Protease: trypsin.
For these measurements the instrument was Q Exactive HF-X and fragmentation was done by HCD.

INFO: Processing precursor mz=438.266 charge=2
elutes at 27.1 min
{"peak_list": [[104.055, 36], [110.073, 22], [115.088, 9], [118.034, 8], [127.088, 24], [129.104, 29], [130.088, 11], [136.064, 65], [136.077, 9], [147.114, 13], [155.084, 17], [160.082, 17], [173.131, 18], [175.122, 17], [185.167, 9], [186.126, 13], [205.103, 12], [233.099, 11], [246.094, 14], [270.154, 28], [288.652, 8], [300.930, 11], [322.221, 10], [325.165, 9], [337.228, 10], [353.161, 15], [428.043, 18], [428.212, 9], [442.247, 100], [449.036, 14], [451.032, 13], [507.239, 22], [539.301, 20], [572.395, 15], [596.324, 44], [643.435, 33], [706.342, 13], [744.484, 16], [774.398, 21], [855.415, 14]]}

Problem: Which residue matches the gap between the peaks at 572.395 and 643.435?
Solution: Measured gap 71.040 versus residue mass 71.037: a match to alanine (A).

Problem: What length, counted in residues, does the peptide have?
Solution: Number of residues: 8.

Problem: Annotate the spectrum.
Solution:
| m/z | ion |
|---|---|
| 104.055 | Imm-M |
| 643.435 | y6+ |
| 175.122 | y1+ |
| 744.484 | y7+ |
| 572.395 | y5+ |
| 205.103 | a2+ |
| 233.099 | b2+ |
| 322.221 | y6++ |

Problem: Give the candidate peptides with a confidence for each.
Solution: MTAGVIKR
Confidence in the match: very likely, 90%
Not ruled out: MTKGILGR, long shot, 5%

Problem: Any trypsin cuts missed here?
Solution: 1 missed: after K7.

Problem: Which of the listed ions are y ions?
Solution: y1, y5, y6 and y7.

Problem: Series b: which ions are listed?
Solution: b2.